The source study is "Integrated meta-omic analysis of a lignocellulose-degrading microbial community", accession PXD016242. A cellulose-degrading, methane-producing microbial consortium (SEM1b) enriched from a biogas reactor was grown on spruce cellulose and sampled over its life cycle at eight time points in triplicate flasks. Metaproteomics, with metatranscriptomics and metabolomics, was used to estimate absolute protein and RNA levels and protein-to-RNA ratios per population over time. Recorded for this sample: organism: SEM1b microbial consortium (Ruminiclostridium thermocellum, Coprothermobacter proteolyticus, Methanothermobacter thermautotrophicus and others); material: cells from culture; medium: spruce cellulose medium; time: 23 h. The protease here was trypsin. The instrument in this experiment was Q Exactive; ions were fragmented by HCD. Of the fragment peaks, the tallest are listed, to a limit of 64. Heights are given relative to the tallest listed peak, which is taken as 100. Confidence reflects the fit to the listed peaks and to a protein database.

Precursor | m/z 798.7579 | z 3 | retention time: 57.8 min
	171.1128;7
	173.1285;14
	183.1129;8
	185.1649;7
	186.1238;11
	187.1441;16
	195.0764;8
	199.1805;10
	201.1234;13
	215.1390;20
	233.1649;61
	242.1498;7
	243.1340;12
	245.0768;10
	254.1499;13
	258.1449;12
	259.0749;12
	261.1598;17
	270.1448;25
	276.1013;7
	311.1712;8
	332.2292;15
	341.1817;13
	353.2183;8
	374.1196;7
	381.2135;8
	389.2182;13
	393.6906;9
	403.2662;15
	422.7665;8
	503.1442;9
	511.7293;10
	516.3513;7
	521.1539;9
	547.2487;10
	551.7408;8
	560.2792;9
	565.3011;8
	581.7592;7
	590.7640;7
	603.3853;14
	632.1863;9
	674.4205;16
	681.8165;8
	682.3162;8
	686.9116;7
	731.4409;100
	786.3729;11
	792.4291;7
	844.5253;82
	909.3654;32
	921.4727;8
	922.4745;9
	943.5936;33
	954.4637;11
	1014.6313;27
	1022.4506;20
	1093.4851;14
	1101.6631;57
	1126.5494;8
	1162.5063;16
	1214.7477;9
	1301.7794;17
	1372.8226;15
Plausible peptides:
1) FIQM[Oxidation]EDEIASVSAIIGASLAGKK, probability 99%
PTMs: oxidation on M4
Chemical formula: C105H176N26O35S
Theoretical neutral mass: 2393.2512 Da
Precursor error: +0.3 ppm
Bonds covered: 13 of 22
Source protein: 2-oxoglutarate ferredoxin oxidoreductase, alpha subunit (SAMN05660923_02564, A0A1H3CVS1)
Species: Tepidimicrobium xylanilyticum
Order not shown by the fragments: F1-I2, M4-E7, V11-I14, G21-K23
Marked peaks:
ion	m/z
internal IG	171.1128
internal SL-CO	173.1285
internal SL-H2O	183.1129
internal GK	186.1238
internal SL	201.1234
internal EI-CO	215.1390
a2	233.1649
internal IQ	242.1498
internal EI	243.1340
internal ED	245.0768
internal ASV	258.1449
b2	261.1598
internal QM[Oxidation]	276.1013
y3	332.2292
internal EDE	374.1196
b3	389.2182
y4	403.2662
y9++	422.7665
y5	516.3513
internal M[Oxidation]EDE	521.1539
y6	603.3853
y7	674.4205
y15++	686.9116
y8	731.4409
y9	844.5253
b7	909.3654
b8	1022.4506
b9	1093.4851
b10-H2O	1162.5063
y13	1214.7477
y14	1301.7794
y15	1372.8226